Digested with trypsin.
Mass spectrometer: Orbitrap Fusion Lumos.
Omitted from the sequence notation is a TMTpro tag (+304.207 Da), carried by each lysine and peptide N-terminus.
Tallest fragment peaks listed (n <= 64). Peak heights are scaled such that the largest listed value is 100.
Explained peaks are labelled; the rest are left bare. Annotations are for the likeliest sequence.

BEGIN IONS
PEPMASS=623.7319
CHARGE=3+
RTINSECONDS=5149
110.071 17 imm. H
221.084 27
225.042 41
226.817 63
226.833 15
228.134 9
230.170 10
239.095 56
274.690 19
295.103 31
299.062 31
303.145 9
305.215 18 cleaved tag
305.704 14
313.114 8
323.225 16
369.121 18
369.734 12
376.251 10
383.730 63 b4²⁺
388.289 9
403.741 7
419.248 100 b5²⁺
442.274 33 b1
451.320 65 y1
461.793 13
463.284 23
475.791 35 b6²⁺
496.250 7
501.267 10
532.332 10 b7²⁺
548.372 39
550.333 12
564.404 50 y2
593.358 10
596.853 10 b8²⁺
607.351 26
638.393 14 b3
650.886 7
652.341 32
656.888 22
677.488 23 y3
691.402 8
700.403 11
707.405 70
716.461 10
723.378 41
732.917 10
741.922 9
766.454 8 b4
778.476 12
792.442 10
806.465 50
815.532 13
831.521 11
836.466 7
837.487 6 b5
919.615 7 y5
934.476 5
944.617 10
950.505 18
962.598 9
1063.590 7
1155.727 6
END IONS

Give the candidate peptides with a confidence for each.
HPVQALLEIIK (confidence 99%)

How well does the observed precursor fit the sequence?
The m/z should be 623.7321 in theory, so the error is -0.3 ppm.

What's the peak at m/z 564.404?
m/z 564.404 corresponds to y2, i.e. the last 2 residues (IK), charge 1+.

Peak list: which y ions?
y1, y2, y3 and y5.